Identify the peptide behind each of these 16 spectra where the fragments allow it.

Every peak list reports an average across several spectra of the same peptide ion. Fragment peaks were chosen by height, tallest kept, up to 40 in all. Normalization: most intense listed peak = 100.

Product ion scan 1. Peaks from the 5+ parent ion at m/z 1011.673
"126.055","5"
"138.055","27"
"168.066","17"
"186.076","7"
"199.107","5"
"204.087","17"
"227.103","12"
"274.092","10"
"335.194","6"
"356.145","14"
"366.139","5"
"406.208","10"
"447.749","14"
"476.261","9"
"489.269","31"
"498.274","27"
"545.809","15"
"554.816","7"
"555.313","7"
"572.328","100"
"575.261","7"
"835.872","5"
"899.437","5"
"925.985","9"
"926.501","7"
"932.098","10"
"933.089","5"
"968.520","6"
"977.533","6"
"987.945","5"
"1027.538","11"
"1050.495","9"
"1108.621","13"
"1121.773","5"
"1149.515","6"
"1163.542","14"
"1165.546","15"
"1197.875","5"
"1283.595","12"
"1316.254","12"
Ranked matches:
* (itraq4)-RVGDPPQTLPEEPMEVQGAERTS(ph)PEPQRENASPAPGTTAEEAMSR - 0.55
Explained peaks: y11 at 1149.515 | y11^2 at 575.261 | y20^2 at 1050.495 | y22^2 at 1163.542 | y33^3 at 1197.875 | y36^3 at 1316.254 | b4 at 572.328 | b5^2 at 335.194 | b7^2 at 447.749 | b8^2 at 498.274 | b9 at 1108.621 | b9^2 at 554.816 | b8-H2O at 977.533 | b8-H2O^2 at 489.269 | b9-H2O^2 at 545.809 | internal PE-CO at 199.107 | internal PE at 227.103 | internal PEE at 356.145 | b9^2 isotope at 555.313

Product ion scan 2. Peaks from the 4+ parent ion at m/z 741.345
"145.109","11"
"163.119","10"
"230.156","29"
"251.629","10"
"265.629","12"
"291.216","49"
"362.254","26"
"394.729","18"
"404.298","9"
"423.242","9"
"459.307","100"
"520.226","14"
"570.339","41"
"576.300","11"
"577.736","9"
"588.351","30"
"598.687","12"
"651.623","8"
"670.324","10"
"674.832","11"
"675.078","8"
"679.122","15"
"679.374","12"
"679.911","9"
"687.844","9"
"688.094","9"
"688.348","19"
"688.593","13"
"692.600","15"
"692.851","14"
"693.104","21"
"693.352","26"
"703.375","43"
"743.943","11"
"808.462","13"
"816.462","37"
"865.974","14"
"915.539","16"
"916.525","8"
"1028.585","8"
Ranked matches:
* (itraq4)-K(itraq4)GS(ph)AEGS(ph)S(ph)DEEGK(itraq4)LVIDEPAK(itraq4) - 0.99
Molecular formula: C105[13C]12H199N28[15N]4O50P3
Taxon: Mus musculus
Explained peaks: y1 at 291.216 | y2 at 362.254 | y3 at 459.307 | y3^2 at 230.156 | y4 at 588.351 | y5 at 703.375 | y6 at 816.462 | y7 at 915.539 | y11^2 at 743.943 | y12^2 at 808.462 | y13^2 at 865.974 | y4-H2O at 570.339 | tag ion at 145.109

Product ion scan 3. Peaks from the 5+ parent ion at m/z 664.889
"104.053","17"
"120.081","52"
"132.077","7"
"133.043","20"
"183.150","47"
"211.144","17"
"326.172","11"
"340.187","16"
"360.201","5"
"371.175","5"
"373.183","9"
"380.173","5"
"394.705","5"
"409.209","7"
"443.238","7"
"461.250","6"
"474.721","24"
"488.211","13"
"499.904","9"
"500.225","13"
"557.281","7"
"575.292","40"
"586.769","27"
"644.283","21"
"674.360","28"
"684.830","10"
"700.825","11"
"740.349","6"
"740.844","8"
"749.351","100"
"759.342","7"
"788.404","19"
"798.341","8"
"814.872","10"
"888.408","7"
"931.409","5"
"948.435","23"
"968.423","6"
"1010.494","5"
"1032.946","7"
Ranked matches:
* (itraq4)-TNTNVNC(cam)PIEC(cam)FMPLDVQADRDDS(ph)RE - 0.99
Molecular formula: C129[13C]3H211N39[15N]O52PS3
Taxon: Mus musculus
Explained peaks: y13^2 at 798.341 | b2 at 360.201 | b3 at 461.250 | b4 at 575.292 | b5 at 674.360 | b6 at 788.404 | b7 at 948.435 | y3-H3PO4 at 373.183 | y4-H3PO4 at 488.211 | y6-H3PO4^2 at 380.173 | y10-H3PO4^2 at 586.769 | y11-H3PO4^2 at 644.283 | y12-H3PO4^2 at 700.825 | y13-H3PO4^2 at 749.351 | y14-H3PO4^2 at 814.872 | y15-H3PO4^2 at 888.408 | y16-H3PO4^2 at 968.423 | y17-H3PO4^2 at 1032.946 | b3-H2O at 443.238 | b4-H2O at 557.281 | b7-NH3 at 931.409 | internal PI-CO at 183.150 | internal PI at 211.144 | internal PLD at 326.172 | internal PIE at 340.187 | internal C(cam)PI at 371.175 | internal C(cam)PIE at 500.225 | Imm-M at 104.053 | Imm-F at 120.081 | Imm-C(cam) at 133.043

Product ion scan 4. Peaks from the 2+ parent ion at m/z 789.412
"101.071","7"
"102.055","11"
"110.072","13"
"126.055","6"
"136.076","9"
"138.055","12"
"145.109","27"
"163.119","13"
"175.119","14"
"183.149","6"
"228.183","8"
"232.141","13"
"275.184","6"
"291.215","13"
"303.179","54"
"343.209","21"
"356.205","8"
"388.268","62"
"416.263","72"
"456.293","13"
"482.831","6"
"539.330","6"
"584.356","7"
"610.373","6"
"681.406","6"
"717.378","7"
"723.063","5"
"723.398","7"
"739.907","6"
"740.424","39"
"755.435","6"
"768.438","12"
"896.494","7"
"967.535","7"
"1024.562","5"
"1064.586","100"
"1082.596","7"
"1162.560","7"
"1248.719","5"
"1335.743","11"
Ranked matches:
* (itraq4)-SALPAQSAAT(ph)LPAR - 0.98
Molecular formula: C62[13C]3H113N19[15N]O23P
Taxon: Mus musculus
Explained peaks: y1 at 175.119 | y3 at 343.209 | y4 at 456.293 | y11 at 1162.560 | b1 at 232.141 | b2 at 303.179 | b3 at 416.263 | b5 at 584.356 | y5-H3PO4 at 539.330 | y6-H3PO4 at 610.373 | y7-H3PO4 at 681.406 | y8-H3PO4 at 768.438 | y9-H3PO4 at 896.494 | y10-H3PO4 at 967.535 | y11-H3PO4 at 1064.586 | b10-H3PO4 at 1024.562 | a2 at 275.184 | a3 at 388.268 | prec-H3PO4^2 at 740.424 | Imm-Q at 101.071 | tag ion at 145.109

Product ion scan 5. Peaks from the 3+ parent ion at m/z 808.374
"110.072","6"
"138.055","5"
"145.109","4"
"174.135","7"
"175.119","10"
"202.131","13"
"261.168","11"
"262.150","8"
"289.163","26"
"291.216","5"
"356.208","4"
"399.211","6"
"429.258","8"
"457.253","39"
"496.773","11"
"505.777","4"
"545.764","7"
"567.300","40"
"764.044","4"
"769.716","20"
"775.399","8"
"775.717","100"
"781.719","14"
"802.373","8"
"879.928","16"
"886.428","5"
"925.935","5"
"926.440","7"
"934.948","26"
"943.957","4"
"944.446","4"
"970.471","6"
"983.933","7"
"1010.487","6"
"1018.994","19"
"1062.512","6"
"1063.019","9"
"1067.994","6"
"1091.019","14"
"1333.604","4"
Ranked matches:
* (itraq4)-GSPAPSSASSSASDLSRS(ph)PAHSR - 0.85
* (itraq4)-GSPAPSSASSSASDLS(ph)RSPAHSR - 0.05
Molecular formula: C91[13C]3H156N32[15N]O40P
Explained peaks (first sequence): y1 at 175.119 | y2 at 262.150 | y3 at 399.211 | y5 at 567.300 | y9^2 at 545.764 | y19^2 at 983.933 | y21^2 at 1067.994 | b1 at 202.131 | b2 at 289.163 | b4 at 457.253 | b9 at 886.428 | b14 at 1333.604 | y9-H3PO4^2 at 496.773 | y19-H3PO4^2 at 934.948 | y20-H3PO4^2 at 970.471 | y21-H3PO4^2 at 1018.994 | y22-H3PO4^2 at 1062.512 | b18-H3PO4^2 at 879.928 | a1 at 174.135 | a2 at 261.168 | a4 at 429.258 | prec-H3PO4^3 at 775.717 | prec-H2O^3 at 802.373 | Imm-H at 110.072 | tag ion at 145.109 | y22-H3PO4^2 isotope at 1063.019

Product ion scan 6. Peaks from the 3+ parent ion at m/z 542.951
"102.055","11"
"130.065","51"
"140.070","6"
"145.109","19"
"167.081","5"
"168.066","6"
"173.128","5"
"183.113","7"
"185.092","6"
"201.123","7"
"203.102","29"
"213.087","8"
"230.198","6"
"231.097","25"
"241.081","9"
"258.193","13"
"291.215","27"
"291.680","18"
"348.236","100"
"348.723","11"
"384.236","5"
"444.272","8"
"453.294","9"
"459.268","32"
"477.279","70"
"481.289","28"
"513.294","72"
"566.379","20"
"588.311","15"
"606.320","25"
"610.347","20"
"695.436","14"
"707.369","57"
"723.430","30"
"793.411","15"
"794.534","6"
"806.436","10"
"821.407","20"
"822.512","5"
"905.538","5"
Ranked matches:
* (itraq4)-IWS(ph)PLVTEEGK(itraq4) - 0.99
Molecular formula: C66[13C]6H116N15[15N]2O23P
Taxon: Mus musculus
Explained peaks: y1 at 291.215 | y2 at 348.236 | y3 at 477.279 | y4 at 606.320 | y5 at 707.369 | y6 at 806.436 | b1 at 258.193 | b2 at 444.272 | b5 at 821.407 | y3-H2O at 459.268 | y4-H2O at 588.311 | b3-H3PO4 at 513.294 | b4-H3PO4 at 610.347 | b5-H3PO4 at 723.430 | a1 at 230.198 | a5 at 793.411 | internal VT-CO at 173.128 | internal VT-H2O at 183.113 | internal VT at 201.123 | internal TE-CO at 203.102 | internal TE-H2O at 213.087 | internal TE at 231.097 | Imm-E at 102.055 | tag ion at 145.109

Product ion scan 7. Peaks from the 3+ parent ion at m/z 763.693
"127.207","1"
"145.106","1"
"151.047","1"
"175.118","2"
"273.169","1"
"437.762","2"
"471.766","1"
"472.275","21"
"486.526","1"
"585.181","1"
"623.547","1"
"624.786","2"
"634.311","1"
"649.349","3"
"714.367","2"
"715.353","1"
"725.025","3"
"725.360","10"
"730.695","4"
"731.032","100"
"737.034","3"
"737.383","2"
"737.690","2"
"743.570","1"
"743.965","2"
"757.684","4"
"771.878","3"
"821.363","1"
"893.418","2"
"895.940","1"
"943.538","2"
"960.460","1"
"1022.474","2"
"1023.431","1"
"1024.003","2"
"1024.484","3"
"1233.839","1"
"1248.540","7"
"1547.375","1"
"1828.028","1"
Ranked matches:
* (itraq4)-QESLK(itraq4)S(ph)PEEEDQQAFR - 0.95
Molecular formula: C88[13C]6H150N25[15N]2O37P
Taxon: Mus musculus
Explained peaks: y1 at 175.118 | y5 at 649.349 | y7 at 893.418 | y8 at 1022.474 | y10 at 1248.540 | y10^2 at 624.786 | b1 at 273.169 | b5^2 at 437.762 | b8^2 at 634.311 | b6-H3PO4 at 943.538 | b6-NH3 at 1024.484 | b6-H3PO4^2 at 472.275 | b10-H3PO4^2 at 714.367 | b11-H3PO4^2 at 771.878 | prec-H3PO4^3 at 731.032 | prec-H2O^3 at 757.684 | tag ion at 145.106

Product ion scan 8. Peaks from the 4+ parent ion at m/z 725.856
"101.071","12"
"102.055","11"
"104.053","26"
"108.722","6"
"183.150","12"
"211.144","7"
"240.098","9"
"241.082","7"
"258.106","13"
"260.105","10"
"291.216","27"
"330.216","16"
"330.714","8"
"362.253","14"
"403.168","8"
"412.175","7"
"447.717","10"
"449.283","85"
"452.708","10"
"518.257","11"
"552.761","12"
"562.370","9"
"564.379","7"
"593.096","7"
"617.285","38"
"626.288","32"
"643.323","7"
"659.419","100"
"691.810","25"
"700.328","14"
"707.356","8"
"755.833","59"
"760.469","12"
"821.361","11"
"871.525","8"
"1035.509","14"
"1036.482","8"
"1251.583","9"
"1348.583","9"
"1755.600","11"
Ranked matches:
* (itraq4)-SSIS(ph)HSVLSEMQMIEQETPLSAK(itraq4) - 0.35
* (itraq4)-SS(ph)ISHSVLSEMQMIEQETPLSAK(itraq4) - 0.30
* (itraq4)-SSISHS(ph)VLSEMQMIEQETPLSAK(itraq4) - 0.20
* (itraq4)-S(ph)SISHSVLSEMQMIEQETPLSAK(itraq4) - 0.10
Taxon: Mus musculus
Explained peaks (first sequence): y1 at 291.216 | y2 at 362.253 | y3 at 449.283 | y4 at 562.370 | y5 at 659.419 | y5^2 at 330.216 | y6 at 760.469 | b6^2 at 412.175 | b8 at 1035.509 | b8^2 at 518.257 | b10 at 1251.583 | b10^2 at 626.288 | b11^2 at 691.810 | b12^2 at 755.833 | b13^2 at 821.361 | b6-H2O^2 at 403.168 | b7-H2O^2 at 452.708 | b9-H2O^2 at 552.761 | b10-H2O^2 at 617.285 | internal PL-CO at 183.150 | internal PL at 211.144 | internal EQ-H2O at 240.098 | internal EQ at 258.106 | internal MQ at 260.105 | Imm-Q at 101.071 | Imm-E at 102.055 | Imm-M at 104.053 | y5^2 isotope at 330.714

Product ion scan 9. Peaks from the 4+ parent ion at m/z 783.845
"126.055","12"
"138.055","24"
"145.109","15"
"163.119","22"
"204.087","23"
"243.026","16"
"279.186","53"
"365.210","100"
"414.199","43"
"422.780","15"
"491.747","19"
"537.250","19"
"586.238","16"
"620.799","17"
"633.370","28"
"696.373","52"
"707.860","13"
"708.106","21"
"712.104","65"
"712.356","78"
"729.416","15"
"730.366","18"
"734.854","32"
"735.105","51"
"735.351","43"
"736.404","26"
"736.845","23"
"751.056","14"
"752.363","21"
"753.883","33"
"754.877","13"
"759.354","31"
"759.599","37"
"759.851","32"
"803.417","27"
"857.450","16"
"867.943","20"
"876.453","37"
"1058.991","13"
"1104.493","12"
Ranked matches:
* (itraq4)-K(itraq4)GT(ph)GDC(cam)S(ph)DEEVDGK(itraq4)ADGADAK(itraq4)AAE - 0.90
Molecular formula: C109[13C]12H200N32[15N]4O54P2S
Taxon: Mus musculus
Explained peaks: y5 at 633.370 | y8 at 876.453 | y12^2 at 696.373 | y13^2 at 753.883 | y14^2 at 803.417 | y15^2 at 867.943 | b4 at 712.356 | b5^2 at 414.199 | y19-H3PO4^2 at 1104.493 | b3-H3PO4^2 at 279.186 | b5-H3PO4 at 729.416 | b5-H3PO4^2 at 365.210 | b8-H3PO4^2 at 586.238 | prec-H3PO4^4 at 759.354 | tag ion at 145.109 | prec-H3PO4^4 isotope at 759.599 | prec-H3PO4^4 2nd isotope at 759.851

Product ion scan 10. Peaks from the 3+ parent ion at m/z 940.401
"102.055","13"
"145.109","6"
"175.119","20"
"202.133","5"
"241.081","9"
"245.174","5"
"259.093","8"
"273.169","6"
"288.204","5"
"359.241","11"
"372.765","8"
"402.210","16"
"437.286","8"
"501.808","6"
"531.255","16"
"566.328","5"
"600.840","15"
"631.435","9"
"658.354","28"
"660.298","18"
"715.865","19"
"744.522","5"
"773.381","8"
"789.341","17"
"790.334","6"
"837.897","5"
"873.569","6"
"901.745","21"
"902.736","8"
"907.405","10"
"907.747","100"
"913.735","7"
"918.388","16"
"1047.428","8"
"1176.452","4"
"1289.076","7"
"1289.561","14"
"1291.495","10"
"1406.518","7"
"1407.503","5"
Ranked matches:
* (itraq4)-GAEEEEEEEDDDS(ph)EEEIK(itraq4)AIR - 0.99
Molecular formula: C105[13C]6H176N27[15N]2O54P
Taxon: Mus musculus
Explained peaks: y1 at 175.119 | y2 at 288.204 | y3 at 359.241 | y4 at 631.435 | y5 at 744.522 | y5^2 at 372.765 | y6 at 873.569 | y6^2 at 437.286 | y7^2 at 501.808 | y8^2 at 566.328 | b1 at 202.133 | b2 at 273.169 | b3 at 402.210 | b4 at 531.255 | b5 at 660.298 | b6 at 789.341 | b7 at 918.388 | b8 at 1047.428 | b10 at 1291.495 | b11 at 1406.518 | y9-H3PO4^2 at 600.840 | y10-H3PO4^2 at 658.354 | y11-H3PO4^2 at 715.865 | y12-H3PO4^2 at 773.381 | y13-H3PO4^2 at 837.897 | a2 at 245.174 | prec-H3PO4^3 at 907.747 | internal EE-H2O at 241.081 | internal EE at 259.093 | Imm-E at 102.055 | tag ion at 145.109 | b6 isotope at 790.334 | b11 isotope at 1407.503

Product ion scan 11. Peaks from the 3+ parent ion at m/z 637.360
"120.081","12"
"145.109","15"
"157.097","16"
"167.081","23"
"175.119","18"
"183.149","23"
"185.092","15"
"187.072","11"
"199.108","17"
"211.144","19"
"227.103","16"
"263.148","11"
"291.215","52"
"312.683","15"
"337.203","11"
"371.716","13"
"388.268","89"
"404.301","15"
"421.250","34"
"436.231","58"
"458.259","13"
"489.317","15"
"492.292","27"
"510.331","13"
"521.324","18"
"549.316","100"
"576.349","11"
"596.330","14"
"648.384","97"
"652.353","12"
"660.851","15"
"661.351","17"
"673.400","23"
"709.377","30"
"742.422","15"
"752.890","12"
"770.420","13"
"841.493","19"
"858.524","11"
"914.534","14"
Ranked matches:
* (itraq4)-GYALVPIIVS(ph)PSTPK(itraq4) - 0.99
Molecular formula: C81[13C]6H145N18[15N]2O25P
Taxon: Mus musculus
Explained peaks: y1 at 291.215 | y2 at 388.268 | y3 at 489.317 | y4 at 576.349 | y5 at 673.400 | y5^2 at 337.203 | y12^3 at 492.292 | b3 at 436.231 | b4 at 549.316 | b5 at 648.384 | b7 at 858.524 | y6-H3PO4 at 742.422 | y6-H3PO4^2 at 371.716 | y7-H3PO4 at 841.493 | y7-H3PO4^2 at 421.250 | a4 at 521.324 | internal PS-CO at 157.097 | internal PS-H2O at 167.081 | internal PI-CO at 183.149 | internal PS at 185.092 | internal TP at 199.108 | internal PI at 211.144 | tag ion at 145.109

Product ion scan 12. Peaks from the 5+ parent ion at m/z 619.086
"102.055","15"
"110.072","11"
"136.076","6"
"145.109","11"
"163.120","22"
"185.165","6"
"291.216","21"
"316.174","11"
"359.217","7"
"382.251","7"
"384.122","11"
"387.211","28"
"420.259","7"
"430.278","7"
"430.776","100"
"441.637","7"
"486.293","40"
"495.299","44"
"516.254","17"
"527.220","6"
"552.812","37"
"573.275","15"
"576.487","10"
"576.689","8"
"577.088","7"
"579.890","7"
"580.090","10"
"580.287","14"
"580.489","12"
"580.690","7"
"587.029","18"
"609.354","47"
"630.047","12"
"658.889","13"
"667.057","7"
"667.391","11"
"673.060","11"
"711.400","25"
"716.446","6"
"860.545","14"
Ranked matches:
* (itraq4)-GS(ph)AEGS(ph)S(ph)DEEGK(itraq4)LVIDEPAK(itraq4)EK(itraq4) - 0.99
Molecular formula: C110[13C]12H206N29[15N]4O53P3
Taxon: Mus musculus
Explained peaks: y1 at 291.216 | y2 at 420.259 | y4^2 at 382.251 | y5 at 860.545 | y5^2 at 430.776 | y6^2 at 495.299 | y7^2 at 552.812 | y8^2 at 609.354 | y9^2 at 658.889 | y12^3 at 587.029 | y13^3 at 630.047 | y14^3 at 673.060 | y15^3 at 711.400 | y6-H2O^2 at 486.293 | Imm-E at 102.055 | tag ion at 145.109

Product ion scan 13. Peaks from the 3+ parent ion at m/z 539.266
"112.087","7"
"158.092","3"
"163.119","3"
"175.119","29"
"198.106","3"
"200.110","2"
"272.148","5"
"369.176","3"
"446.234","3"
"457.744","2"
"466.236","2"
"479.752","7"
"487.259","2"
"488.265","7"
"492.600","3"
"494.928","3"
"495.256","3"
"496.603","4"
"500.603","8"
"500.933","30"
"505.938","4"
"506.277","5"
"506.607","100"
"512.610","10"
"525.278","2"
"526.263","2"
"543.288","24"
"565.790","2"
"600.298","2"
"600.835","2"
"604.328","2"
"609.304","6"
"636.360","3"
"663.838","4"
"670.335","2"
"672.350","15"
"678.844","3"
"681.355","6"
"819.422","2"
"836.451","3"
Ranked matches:
* (itraq4)-RSFS(ph)SQRPGVDR - 0.70
* (itraq4)-RS(ph)FSSQRPGVDR - 0.25
* (itraq4)-RSFSS(ph)QRPGVDR - 0.05
Taxon: Mus musculus
Explained peaks (first sequence): y1 at 175.119 | y4 at 446.234 | y5 at 543.288 | y5^2 at 272.148 | y8^2 at 457.744 | y1-NH3 at 158.092 | y5-H2O at 525.278 | y5-NH3 at 526.263 | y10-H3PO4^2 at 565.790 | y11-H3PO4^2 at 609.304 | b4-H3PO4 at 604.328 | b6-H3PO4 at 819.422 | b7-H3PO4^2 at 488.265 | b11-H3PO4^2 at 672.350 | prec-H3PO4^3 at 506.607 | internal PGVD at 369.176 | Imm-R-NH3 at 112.087

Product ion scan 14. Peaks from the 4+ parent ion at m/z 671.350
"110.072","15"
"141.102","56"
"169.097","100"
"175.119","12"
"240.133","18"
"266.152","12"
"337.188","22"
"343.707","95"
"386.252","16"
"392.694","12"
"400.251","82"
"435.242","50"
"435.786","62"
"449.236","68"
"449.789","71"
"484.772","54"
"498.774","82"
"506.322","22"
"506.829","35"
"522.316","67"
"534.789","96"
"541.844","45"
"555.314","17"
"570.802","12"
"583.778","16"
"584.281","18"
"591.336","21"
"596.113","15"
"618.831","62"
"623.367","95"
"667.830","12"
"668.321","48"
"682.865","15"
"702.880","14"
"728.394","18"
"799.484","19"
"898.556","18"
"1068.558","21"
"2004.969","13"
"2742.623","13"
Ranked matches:
* (itraq4)-AK(itraq4)S(ph)ELVLAPAPAPAATHS(ph)PLHR - 0.99
Molecular formula: C108[13C]6H190N32[15N]2O36P2
Taxon: Mus musculus
Explained peaks: y1 at 175.119 | y4 at 522.316 | y10^2 at 583.778 | y12^2 at 667.830 | b4^2 at 392.694 | b5^2 at 449.236 | b6^2 at 498.774 | b7^2 at 555.314 | y5-H3PO4 at 591.336 | y6-H3PO4 at 728.394 | y10-H3PO4^2 at 534.789 | y12-H3PO4^2 at 618.831 | y14-H3PO4^2 at 702.880 | b4-H3PO4^2 at 343.707 | b5-H3PO4 at 799.484 | b5-H3PO4^2 at 400.251 | b6-H3PO4 at 898.556 | b6-H3PO4^2 at 449.789 | b7-H3PO4^2 at 506.322 | b8-H3PO4^2 at 541.844 | internal AP-CO at 141.102 | internal AP at 169.097 | internal APA at 240.133 | internal PAP at 266.152 | internal APAP at 337.188 | Imm-H at 110.072 | y10^2 isotope at 584.281

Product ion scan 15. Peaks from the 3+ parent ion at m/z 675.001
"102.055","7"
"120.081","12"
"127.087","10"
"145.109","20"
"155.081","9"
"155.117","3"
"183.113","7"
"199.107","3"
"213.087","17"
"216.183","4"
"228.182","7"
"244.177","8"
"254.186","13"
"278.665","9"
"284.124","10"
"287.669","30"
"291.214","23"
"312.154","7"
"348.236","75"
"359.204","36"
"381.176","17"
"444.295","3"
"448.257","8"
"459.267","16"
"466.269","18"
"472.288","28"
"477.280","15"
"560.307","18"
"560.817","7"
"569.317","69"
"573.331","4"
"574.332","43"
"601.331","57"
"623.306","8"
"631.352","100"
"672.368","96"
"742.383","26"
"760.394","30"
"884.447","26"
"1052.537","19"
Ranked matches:
* (itraq4)-VDIEAPDVS(ph)IEGPEGK(itraq4) - 0.99
Molecular formula: C79[13C]6H140N19[15N]2O33P
Explained peaks: y1 at 291.214 | y2 at 348.236 | y3 at 477.280 | y4 at 574.332 | y4^2 at 287.669 | y5 at 631.352 | y6 at 760.394 | b1 at 244.177 | b2 at 359.204 | b3 at 472.288 | b4 at 601.331 | b5 at 672.368 | b7 at 884.447 | y3-H2O at 459.267 | y4-H2O^2 at 278.665 | y6-H2O at 742.383 | b9-H3PO4 at 1052.537 | a1 at 216.183 | a3 at 444.295 | a4 at 573.331 | internal GP-CO at 127.087 | internal GP at 155.081 | internal PD at 213.087 | internal APD at 284.124 | internal PDV at 312.154 | Imm-E at 102.055 | tag ion at 145.109

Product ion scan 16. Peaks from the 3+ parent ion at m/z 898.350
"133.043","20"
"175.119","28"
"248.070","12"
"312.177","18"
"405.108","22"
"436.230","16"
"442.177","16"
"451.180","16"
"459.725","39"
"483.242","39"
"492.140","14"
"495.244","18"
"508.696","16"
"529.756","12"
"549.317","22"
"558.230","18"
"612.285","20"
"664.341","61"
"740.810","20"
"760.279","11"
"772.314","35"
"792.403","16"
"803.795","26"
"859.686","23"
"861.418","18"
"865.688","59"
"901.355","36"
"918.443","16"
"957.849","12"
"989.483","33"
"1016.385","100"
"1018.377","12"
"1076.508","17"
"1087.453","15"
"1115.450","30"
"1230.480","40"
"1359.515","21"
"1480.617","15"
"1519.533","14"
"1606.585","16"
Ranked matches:
* (itraq4)-GFSLDQS(ph)GASC(cam)EDVDEC(cam)EGNHR - 0.99
Molecular formula: C100[13C]3H158N32[15N]O46PS2
Taxon: Mus musculus
Explained peaks: y1 at 175.119 | y2 at 312.177 | y4 at 483.242 | y5 at 612.285 | y6 at 772.314 | y7 at 901.355 | y7^2 at 451.180 | y8^2 at 508.696 | y9 at 1115.450 | y9^2 at 558.230 | y10 at 1230.480 | y11 at 1359.515 | y12^2 at 760.279 | y13 at 1606.585 | y13^2 at 803.795 | b3 at 436.230 | b4 at 549.317 | b5 at 664.341 | b6 at 792.403 | b9 at 1087.453 | y7-H2O^2 at 442.177 | b7-H3PO4 at 861.418 | b8-H3PO4 at 918.443 | b9-H3PO4 at 989.483 | b10-H3PO4 at 1076.508 | b13-H3PO4 at 1480.617 | prec-H3PO4^3 at 865.688 | internal SC(cam) at 248.070 | internal C(cam)ED at 405.108 | internal SC(cam)ED at 492.140 | Imm-C(cam) at 133.043

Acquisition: Organism(s): Mus musculus. Fragmentation was done with HCD.